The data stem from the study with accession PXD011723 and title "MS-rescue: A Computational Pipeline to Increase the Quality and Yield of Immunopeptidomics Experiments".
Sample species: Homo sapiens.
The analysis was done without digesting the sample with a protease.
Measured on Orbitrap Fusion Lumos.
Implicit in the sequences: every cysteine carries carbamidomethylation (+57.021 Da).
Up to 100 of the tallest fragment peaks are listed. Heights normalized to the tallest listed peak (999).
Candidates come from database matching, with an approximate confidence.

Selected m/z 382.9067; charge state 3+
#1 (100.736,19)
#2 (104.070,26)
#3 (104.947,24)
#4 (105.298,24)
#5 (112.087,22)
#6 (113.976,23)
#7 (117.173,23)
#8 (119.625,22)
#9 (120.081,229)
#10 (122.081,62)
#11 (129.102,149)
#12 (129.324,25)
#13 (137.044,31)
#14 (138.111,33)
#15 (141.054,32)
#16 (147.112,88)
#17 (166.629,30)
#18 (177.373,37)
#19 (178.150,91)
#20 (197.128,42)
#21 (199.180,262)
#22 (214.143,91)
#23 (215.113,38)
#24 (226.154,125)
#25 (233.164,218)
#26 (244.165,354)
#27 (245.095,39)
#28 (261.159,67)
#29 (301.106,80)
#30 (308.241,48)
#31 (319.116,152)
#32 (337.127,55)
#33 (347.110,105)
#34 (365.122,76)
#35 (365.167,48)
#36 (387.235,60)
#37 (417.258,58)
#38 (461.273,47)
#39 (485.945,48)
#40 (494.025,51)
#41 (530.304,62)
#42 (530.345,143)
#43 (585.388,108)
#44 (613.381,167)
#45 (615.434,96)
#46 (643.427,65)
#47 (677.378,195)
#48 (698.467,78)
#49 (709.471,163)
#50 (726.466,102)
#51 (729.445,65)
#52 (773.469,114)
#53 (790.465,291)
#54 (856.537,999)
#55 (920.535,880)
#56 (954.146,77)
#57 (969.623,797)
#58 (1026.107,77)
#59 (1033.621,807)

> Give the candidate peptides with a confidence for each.
ILFIRIM[Oxidation]PK (near certain, 98%)

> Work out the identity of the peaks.
y7-64 (856.537), y7 (920.535), y8 (1033.621), y8-64 (969.623), y2 (244.165), a2 (199.180), Imm-F (120.081), y6-64 (709.471), y1-18 (129.102), internal LFIR (530.345), y2-18 (226.154), y6 (773.469), a5 (615.434), y1 (147.112), b5 (643.427), y6^2 (387.235), internal FIR (417.258), Imm-R-17 (112.087)